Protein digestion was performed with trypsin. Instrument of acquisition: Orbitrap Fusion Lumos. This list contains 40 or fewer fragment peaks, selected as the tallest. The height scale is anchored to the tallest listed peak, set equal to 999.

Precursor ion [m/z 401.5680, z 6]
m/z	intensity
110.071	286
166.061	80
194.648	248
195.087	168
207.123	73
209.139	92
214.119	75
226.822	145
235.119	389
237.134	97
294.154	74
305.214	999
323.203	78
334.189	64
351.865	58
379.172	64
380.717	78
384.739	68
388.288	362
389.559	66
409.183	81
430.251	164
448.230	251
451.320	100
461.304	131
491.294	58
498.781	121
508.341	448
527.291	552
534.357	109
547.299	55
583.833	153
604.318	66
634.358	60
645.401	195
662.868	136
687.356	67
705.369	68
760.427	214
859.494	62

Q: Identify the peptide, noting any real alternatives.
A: TK[TMTpro]PHVNVGTIGHVDHGK[TMTpro], confident

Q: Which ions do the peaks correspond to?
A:
y1: 451.320
y2: 508.341
y3: 645.401
y3 2+: 323.203
y4: 760.427
y4 2+: 380.717
y5: 859.494
y5 2+: 430.251
y6 2+: 498.781
y7 2+: 527.291
y7 3+: 351.865
y8 2+: 583.833
y8 3+: 389.559
y9 2+: 634.358
y10 2+: 662.868
b2: 534.357
b4 2+: 384.739
b6 2+: 491.294
int GH: 195.087
int PH-CO: 207.123
int HV-CO: 209.139
int VN: 214.119
int PH: 235.119
int HV: 237.134
int GHV: 294.154
int PHV: 334.189
int GHVD: 409.183
int PHVN: 448.230
int PHVNV: 547.299
int PHVNVG: 604.318
H immonium: 110.071
whole tag: 305.214